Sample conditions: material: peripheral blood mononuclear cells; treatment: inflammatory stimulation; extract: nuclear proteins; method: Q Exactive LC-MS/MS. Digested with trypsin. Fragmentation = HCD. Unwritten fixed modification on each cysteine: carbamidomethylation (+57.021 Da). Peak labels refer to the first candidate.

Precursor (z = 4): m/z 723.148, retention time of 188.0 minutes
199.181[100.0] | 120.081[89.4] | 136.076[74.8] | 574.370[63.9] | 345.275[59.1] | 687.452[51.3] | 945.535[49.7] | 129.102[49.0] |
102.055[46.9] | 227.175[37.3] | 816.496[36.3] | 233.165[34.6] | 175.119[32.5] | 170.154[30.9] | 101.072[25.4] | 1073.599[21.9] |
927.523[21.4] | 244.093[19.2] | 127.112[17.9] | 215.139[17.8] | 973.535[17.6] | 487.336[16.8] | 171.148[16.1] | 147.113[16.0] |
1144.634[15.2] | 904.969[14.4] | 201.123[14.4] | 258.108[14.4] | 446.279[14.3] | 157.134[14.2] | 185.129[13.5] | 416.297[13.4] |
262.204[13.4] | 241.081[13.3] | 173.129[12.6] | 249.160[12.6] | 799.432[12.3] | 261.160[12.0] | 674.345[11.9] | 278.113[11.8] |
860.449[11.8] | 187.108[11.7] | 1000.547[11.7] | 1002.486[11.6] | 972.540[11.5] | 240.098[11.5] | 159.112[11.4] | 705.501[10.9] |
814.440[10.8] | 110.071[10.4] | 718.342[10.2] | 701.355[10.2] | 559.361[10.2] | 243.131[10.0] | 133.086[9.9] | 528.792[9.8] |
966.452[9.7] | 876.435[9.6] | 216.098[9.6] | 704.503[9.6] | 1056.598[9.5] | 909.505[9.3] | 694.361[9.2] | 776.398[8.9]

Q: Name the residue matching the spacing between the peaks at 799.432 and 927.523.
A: The two peaks differ by 128.091; this matches lysine (K), residue mass 128.095.

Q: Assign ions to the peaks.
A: 101.072 -> imm(Q), 102.055 -> imm(E), 129.102 -> y1-H2O, 136.076 -> imm(Y), 147.113 -> y1, 199.181 -> a2, 227.175 -> b2, 416.297 -> y3, 487.336 -> y4, 528.792 -> y9-NH3 2+, 574.370 -> y5, 687.452 -> y6, 694.361 -> y12 2+, 799.432 -> b7, 816.496 -> y7, 927.523 -> b8, 945.535 -> y8, 1073.599 -> y9, 1144.634 -> y10

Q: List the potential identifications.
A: {"LLTAERDKLSVLYNEAQEELSALRK": "99%"}

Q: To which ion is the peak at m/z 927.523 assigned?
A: For m/z 927.523, the assignment is b8: the first 8 residues (LLTAERDK), charge 1+.